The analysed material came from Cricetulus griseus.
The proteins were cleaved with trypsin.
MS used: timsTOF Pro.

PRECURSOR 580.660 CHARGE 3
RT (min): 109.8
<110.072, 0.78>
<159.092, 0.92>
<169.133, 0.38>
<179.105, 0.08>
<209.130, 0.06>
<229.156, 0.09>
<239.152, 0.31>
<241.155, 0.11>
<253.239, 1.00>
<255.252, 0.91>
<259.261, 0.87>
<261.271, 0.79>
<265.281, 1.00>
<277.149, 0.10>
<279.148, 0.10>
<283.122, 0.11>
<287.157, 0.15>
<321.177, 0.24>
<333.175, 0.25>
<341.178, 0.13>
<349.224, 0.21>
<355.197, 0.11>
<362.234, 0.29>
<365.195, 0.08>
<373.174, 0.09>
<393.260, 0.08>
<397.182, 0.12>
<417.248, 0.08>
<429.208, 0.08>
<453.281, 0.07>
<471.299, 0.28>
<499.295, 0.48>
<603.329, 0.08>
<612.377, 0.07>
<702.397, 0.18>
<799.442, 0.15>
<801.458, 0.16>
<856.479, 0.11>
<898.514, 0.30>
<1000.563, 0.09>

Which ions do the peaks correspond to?
* 702.397 = y5
* 801.458 = y6 +V
* 898.514 = y7 +P
* 362.234 = b1 +[TMTpro]-G
* 499.295 = b2 +H
* 612.377 = b3 +L
* 471.299 = a2
* 110.072 = imm H
* 159.092 = imm W

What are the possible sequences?
[TMTpro]-GHLETPVWIERV - confident